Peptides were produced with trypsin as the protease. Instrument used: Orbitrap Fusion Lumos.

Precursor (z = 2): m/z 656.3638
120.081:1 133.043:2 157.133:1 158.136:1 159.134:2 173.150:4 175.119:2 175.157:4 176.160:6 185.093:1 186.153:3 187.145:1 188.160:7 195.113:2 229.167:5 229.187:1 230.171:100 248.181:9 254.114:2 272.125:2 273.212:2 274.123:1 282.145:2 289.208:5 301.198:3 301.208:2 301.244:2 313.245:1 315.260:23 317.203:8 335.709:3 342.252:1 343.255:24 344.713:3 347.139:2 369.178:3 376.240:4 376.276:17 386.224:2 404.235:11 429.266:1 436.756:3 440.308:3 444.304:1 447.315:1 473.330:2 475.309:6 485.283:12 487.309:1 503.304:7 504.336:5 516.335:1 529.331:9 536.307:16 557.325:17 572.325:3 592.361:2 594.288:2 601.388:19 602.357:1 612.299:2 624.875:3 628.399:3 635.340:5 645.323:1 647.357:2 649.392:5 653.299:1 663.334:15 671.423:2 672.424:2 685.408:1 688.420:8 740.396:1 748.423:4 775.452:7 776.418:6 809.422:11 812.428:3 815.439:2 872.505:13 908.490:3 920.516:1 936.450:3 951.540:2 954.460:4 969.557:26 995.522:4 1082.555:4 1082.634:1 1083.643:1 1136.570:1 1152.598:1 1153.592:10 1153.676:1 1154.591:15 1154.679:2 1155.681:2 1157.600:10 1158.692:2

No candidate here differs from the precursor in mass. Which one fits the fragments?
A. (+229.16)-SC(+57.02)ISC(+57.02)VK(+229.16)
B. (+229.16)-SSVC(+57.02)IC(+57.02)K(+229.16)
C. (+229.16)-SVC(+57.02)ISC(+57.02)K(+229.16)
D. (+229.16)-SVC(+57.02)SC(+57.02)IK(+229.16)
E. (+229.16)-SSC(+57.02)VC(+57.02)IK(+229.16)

B fits best. Tally of matched b and y ions: 4 for A, 12 for B, 6 for C, 6 for D and 8 for E.

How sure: near certain
Peaks accounted for: 133.04: Imm-C(cam) | 230.17: tag ion | 289.21: a1 | 317.20: b1 | 347.14: int(SVC(+57.02)) | 376.24: a2 | 376.28: y1 | 386.22: b2-H2O | 404.24: b2 | 475.31: a3 | 503.30: b3 | 536.31: y2 | 635.34: a4 | 645.32: b4-H2O | 647.36: p-H2O^2+ | 649.39: y3 | 663.33: b4 | 748.42: a5 | 776.42: b5 | 809.42: y4 | 908.49: y5 | 936.45: b6 | 995.52: y6